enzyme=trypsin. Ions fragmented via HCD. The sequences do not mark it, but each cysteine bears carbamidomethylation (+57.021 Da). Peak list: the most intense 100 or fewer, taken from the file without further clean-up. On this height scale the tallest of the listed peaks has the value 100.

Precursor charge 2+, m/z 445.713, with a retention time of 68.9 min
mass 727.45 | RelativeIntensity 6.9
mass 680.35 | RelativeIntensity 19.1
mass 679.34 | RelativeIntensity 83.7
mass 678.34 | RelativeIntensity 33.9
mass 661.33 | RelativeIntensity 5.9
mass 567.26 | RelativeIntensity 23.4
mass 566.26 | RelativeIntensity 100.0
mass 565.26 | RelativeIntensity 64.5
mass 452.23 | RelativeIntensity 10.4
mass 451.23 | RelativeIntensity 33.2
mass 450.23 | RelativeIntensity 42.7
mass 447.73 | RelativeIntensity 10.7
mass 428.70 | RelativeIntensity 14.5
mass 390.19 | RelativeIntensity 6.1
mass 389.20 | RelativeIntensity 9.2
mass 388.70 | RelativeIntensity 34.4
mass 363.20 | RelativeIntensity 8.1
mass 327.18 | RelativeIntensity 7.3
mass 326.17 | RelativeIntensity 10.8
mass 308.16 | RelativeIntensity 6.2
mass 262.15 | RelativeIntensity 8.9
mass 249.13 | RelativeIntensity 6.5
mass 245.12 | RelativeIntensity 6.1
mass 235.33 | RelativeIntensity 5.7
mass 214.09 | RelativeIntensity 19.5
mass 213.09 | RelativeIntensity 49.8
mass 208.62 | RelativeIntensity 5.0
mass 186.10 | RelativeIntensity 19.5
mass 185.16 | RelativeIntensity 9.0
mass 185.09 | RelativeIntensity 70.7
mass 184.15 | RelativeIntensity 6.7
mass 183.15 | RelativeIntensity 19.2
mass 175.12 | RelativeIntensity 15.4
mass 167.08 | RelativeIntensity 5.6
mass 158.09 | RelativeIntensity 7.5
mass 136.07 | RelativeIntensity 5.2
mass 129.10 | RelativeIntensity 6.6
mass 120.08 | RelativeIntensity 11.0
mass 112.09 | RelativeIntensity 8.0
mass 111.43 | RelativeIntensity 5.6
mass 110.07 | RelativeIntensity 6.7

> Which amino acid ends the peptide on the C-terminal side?
The residue is arginine (R).

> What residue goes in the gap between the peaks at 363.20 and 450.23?
The spacing of 87.03 matches serine (S), whose residue mass is 87.03.

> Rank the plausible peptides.
1. DPLDSTSR 99%

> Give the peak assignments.
  185.09 a2
  565.26 y5
  213.09 b2
  450.23 y4
  678.34 y6
  186.10 a2 isotope
  175.12 y1
  326.17 b3
  262.15 y2
  363.20 y3
  112.09 imm(R-17)
  158.09 y1-17
  308.16 b3-18
  245.12 y2-17

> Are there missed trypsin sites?
There are none.

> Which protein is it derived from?
ATP synthase F(1) complex subunit beta, mitochondrial (ATP5F1B, P06576, Homo sapiens), residues 399 to 406 (other genes whose proteins hold it: 1).

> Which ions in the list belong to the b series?
b2 and b3.

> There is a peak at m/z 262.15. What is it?
The peak at m/z 262.15 is assigned to y2, which represents the last 2 residues (SR), charge 1+.